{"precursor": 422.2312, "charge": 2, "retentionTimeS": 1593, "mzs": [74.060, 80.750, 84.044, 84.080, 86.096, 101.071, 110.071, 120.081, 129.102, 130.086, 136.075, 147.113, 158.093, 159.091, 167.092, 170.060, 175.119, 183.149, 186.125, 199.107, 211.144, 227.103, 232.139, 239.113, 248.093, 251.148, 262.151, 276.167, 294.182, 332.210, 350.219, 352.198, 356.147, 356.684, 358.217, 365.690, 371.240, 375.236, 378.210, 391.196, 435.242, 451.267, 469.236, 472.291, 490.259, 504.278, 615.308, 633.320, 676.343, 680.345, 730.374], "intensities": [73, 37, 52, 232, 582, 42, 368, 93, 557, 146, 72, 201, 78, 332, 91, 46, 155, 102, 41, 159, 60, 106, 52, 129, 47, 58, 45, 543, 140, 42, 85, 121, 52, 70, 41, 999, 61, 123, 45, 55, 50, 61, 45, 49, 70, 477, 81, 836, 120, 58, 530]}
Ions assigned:
175.12 → y1
262.15 → y2
375.24 → y3
504.28 → y4
633.32 → y5
730.37 → y6
365.69 → y6^2+
211.14 → b2
158.09 → y1-NH3
615.31 → y5-H2O
356.68 → y6-H2O^2+
183.15 → a2
199.11 → internal PE-CO
227.10 → internal PE
356.15 → internal PEE
84.04 → E-H2O immonium
86.10 → L/I immonium
Best match: LPEELSR (prob. 0.99)
Modifications: none
Formula: C36H62N10O13
Calculated mass: 842.4498 Da
Matched intensity: 52%
Cleavages seen: 6 of 6
Species: Toxoplasma gondii
Residues whose order the peaks leave open: none
Another precursor seems to contribute: THLVHWVDTR (3+, m/z 421.89): b2 239.11, y2 276.17, b3 352.20, y3 391.20, b4 451.27, y4 490.26, y5 676.34

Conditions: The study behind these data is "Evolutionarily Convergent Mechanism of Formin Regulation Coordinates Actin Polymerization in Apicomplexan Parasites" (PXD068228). Derived from Toxoplasma gondii ME49. Sample details: strain: ME49; extract: in-gel tryptic digest. Protein digestion was performed with trypsin. The data come from Orbitrap Eclipse.